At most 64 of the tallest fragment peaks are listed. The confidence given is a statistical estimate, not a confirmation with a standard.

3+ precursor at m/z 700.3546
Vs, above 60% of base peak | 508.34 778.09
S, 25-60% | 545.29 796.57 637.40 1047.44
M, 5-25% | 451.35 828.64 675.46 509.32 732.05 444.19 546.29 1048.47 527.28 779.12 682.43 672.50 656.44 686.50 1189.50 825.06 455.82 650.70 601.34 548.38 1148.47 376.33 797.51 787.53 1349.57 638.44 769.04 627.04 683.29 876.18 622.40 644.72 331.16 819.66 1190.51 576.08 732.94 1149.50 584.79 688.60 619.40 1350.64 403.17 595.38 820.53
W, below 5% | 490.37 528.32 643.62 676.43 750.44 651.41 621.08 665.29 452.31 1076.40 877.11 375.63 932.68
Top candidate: C[Carbamidomethyl]GILTPGDDFLC[Carbamidomethyl]LEGK[TMTpro]
Confidence in the match: secure
Formula: C85[13C]7H148N20[15N]2O29S2; Error: +1.0 ppm; Intensity explained: 67%; Cleavages seen: 10 of 15; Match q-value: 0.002; Species: Homo sapiens; Neutral mass: 2098.042 Da; Residues the ladder does not order: C1-I3, P6-D8, D9-F10
Identified fragments:
* 508.34 = y2
* 778.09 = y11^2
* 545.29 = b5
* 796.57 = b14^2
* 637.40 = y3
* 451.35 = y1
* 828.64 = y12^2
* 675.46 = b12^2
* 509.32 = y2 13C
* 732.05 = b13^2
* 444.19 = b4
* 546.29 = b5 13C
* 527.28 = b5-H2O
* 1189.50 = b11
* 825.06 = b15^2
* 455.82 = y5^2
* 787.53 = b14-H2O^2
* 1349.57 = b12
* 638.44 = y3 13C
* 769.04 = y11-H2O^2
* 331.16 = b3
* 1190.51 = b11 13C
* 619.40 = y3-H2O
* 1350.64 = b12 13C
* 595.38 = b11^2
* 490.37 = y2-H2O
* 528.32 = b5-H2O 13C
* 643.62 = y8^2
* 750.44 = y4
* 452.31 = y1 13C
* 1076.40 = b10

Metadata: The sample was taken from Homo sapiens. The sample: material: retina (macular punch inferior to fovea); mixed in multiplex: post-mortem interval 12 h and 18 h, 7 donors; fraction: high pH fraction 22% acetonitrile. Enzyme: trypsin. Fragmentation: CID; instrument: Orbitrap Eclipse. MS2 resolution: low (0.5 m/z tolerance).